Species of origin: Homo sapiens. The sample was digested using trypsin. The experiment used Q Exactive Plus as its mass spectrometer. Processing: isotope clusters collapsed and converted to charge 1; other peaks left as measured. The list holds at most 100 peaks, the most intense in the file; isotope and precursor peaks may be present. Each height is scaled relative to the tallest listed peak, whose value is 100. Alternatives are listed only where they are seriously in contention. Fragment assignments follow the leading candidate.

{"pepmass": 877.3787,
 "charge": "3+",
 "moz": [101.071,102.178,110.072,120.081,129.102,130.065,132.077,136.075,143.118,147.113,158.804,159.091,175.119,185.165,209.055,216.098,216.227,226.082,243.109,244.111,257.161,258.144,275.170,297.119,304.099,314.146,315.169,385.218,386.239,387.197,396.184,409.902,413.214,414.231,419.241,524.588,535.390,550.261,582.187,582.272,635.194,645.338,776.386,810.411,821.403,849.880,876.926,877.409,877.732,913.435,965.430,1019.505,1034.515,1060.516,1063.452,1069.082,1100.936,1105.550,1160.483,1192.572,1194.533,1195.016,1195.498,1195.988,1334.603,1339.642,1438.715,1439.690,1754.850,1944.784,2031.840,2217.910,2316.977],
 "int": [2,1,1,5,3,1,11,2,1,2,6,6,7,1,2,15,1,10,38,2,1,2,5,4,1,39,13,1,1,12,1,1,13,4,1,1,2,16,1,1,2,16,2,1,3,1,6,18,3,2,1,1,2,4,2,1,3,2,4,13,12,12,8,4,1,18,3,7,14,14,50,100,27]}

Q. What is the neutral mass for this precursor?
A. The expression (m/z − 1.00728) × 3 evaluates to 2629.114 Da.

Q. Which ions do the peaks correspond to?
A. 147.113 = y1 +K, 275.170 = y2 +Q, 645.338 = y5 +PC[Carbamidomethyl]I, 776.386 = y6 +M, 913.435 = y7 +H, 1060.516 = y8 +F, 1944.784 = y15, 2031.840 = y16 +S, 2217.910 = y17 +W, 2316.977 = y18 +V, 243.109 = b2 +NQ, 314.146 = b3 +A, 413.214 = b4 +V, 129.102 = y1-H2O, 257.161 = y2-H2O, 258.144 = y2-NH3, 1100.936 = y17-NH3 2+, 226.082 = b2-NH3, 297.119 = b3-NH3, 396.184 = b4-NH3, 582.272 = b5-NH3, 385.218 = a4, 101.071 = Q immonium, 110.072 = H immonium, 120.081 = F immonium, 159.091 = W immonium, 244.111 = b2 M+1

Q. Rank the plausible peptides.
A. NQAVWSC[Carbamidomethyl]SGC[Carbamidomethyl]FC[Carbamidomethyl]IFHMPC[Carbamidomethyl]IQK
Reliability: 99%
Runners-up: none

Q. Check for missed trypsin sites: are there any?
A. Missed cleavages: none.